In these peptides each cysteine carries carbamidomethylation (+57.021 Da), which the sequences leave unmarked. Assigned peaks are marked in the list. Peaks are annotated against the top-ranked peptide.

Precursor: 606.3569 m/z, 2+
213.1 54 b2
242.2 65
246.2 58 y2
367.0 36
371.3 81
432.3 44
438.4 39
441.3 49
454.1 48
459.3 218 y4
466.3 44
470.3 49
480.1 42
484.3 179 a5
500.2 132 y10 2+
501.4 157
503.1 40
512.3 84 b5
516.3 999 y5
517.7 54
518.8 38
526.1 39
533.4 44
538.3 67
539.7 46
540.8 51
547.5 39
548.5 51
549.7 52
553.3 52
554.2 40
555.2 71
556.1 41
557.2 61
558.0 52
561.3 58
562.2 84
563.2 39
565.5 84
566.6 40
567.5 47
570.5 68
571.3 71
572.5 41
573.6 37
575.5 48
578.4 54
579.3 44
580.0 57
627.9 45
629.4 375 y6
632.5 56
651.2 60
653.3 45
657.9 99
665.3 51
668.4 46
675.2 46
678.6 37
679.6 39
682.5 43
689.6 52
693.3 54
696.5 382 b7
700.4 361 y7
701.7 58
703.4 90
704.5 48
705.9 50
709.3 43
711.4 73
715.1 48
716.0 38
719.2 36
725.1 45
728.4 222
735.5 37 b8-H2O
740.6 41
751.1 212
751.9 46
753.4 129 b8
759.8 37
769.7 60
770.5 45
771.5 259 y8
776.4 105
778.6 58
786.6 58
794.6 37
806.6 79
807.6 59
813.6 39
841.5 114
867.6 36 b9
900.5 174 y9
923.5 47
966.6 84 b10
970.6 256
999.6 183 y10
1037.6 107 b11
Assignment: LVVEAALGNVAR
P(correct): 99%
Mass error: -3.4 ppm
Observed mass: 1210.699 Da

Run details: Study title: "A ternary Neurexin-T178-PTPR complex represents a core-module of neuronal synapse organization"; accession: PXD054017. The study covers Mus musculus and Rattus norvegicus. The sample: material: brain membrane fraction; treatment: affinity purification with anti-PTPRS; method: Orbitrap Elite, CID top10. Cleaved with trypsin. The spectra were recorded with CID fragmentation. MS2 resolution: low (0.5 m/z tolerance).